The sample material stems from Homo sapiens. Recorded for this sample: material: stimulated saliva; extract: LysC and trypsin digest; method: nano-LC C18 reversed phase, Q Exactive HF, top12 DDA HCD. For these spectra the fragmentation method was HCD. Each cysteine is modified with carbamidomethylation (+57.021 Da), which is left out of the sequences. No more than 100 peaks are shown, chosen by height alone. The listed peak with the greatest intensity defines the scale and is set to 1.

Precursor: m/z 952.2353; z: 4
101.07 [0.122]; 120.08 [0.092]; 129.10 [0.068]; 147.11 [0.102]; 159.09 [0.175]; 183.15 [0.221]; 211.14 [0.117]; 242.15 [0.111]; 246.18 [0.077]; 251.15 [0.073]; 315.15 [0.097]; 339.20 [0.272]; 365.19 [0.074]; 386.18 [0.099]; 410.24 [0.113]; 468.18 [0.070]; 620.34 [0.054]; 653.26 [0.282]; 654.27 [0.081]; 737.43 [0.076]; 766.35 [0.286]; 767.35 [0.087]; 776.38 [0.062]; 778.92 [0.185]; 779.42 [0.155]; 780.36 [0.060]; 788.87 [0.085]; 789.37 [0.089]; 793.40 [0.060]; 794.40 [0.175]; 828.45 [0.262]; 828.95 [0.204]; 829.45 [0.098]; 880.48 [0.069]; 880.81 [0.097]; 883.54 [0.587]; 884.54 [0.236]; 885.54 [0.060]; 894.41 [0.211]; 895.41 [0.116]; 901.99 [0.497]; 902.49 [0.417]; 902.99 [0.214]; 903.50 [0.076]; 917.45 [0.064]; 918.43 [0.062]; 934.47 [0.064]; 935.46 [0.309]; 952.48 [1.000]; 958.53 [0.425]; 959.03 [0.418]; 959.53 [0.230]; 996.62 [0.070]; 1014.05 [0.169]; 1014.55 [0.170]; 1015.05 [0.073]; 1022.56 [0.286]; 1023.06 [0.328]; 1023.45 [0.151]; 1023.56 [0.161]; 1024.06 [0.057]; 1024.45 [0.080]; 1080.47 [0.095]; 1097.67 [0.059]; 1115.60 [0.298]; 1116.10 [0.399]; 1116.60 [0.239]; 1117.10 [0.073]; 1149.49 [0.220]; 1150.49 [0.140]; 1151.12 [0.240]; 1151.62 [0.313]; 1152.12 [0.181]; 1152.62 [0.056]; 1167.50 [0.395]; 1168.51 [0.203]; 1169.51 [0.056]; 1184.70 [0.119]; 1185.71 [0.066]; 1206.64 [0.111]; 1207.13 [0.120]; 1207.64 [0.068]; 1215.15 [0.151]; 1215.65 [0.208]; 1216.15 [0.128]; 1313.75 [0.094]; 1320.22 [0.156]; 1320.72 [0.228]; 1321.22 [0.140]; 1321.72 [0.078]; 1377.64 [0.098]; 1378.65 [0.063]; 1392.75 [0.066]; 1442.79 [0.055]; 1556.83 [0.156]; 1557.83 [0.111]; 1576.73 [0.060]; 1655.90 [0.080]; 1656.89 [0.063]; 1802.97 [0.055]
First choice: GAHSDGQLQEGSPIQAWQLFVNEESTIPRSPTVVK
Match confidence: secure
Alternative assignments: none
Formula: C167H261N47O55 | Error: +1.3 ppm | Explained intensity: 87% | Bonds covered: 23 of 34
Assignments: 101.07: a(2), 120.08: imm(F), 129.10: y(1)-18, 147.11: y(1), 159.09: imm(W), 183.15: internal-PI-28, 211.14: internal-PI, 242.15: internal-QL, 246.18: y(2), 315.15: internal-WQ, 339.20: internal-PIQ, 386.18: internal-QAW, 410.24: internal-PIQA, 468.18: b(5), 653.26: b(7), 654.27: b(7) 13C, 766.35: b(8), 767.35: b(8) 13C, 778.92: y(14)^2+, 779.42: y(14)^2+ 13C, 780.36: b(16)-17^2+, 788.87: b(16)^2+, 789.37: b(16)^2+ 13C, 828.45: y(15)^2+, 828.95: y(15)^2+ 13C, 829.45: y(15)^2+ 13C2, 880.48: y(23)^3+, 880.81: y(23)^3+ 13C, 883.54: y(8), 884.54: y(8) 13C, 885.54: y(8) 13C2, 894.41: b(9), 895.41: b(9) 13C, 901.99: y(16)^2+, 902.49: y(16)^2+ 13C, 902.99: y(16)^2+ 13C2, 903.50: y(16)^2+ 13C3, 958.53: y(17)^2+, 959.03: y(17)^2+ 13C, 959.53: y(17)^2+ 13C2, 996.62: y(9), 1014.05: y(18)-17^2+, 1014.55: y(18)-17^2+ 13C, 1015.05: y(18)-17^2+ 13C2, 1022.56: y(18)^2+, 1023.06: y(18)^2+ 13C, 1023.45: b(10), 1023.56: y(18)^2+ 13C2, 1024.06: y(18)^2+ 13C3, 1024.45: b(10) 13C, 1080.47: b(11), 1097.67: y(10), 1115.60: y(19)^2+, 1116.10: y(19)^2+ 13C, 1116.60: y(19)^2+ 13C2, 1117.10: y(19)^2+ 13C3, 1149.49: b(12)-18, 1150.49: b(12)-18 13C, 1151.12: y(20)^2+, 1151.62: y(20)^2+ 13C, 1152.12: y(20)^2+ 13C2, 1152.62: y(20)^2+ 13C3, 1167.50: b(12), 1168.51: b(12) 13C, 1169.51: b(12) 13C2, 1184.70: y(11), 1185.71: y(11) 13C, 1206.64: y(21)-17^2+, 1207.13: y(21)-17^2+ 13C, 1207.64: y(21)-17^2+ 13C2, 1215.15: y(21)^2+, 1215.65: y(21)^2+ 13C, 1216.15: y(21)^2+ 13C2, 1313.75: y(12), 1320.22: y(23)^2+, 1320.72: y(23)^2+ 13C, 1321.22: y(23)^2+ 13C2, 1321.72: y(23)^2+ 13C3, 1377.64: b(14), 1378.65: b(14) 13C, 1442.79: y(13), 1556.83: y(14), 1557.83: y(14) 13C, 1576.73: b(16), 1655.90: y(15), 1656.89: y(15) 13C, 1802.97: y(16)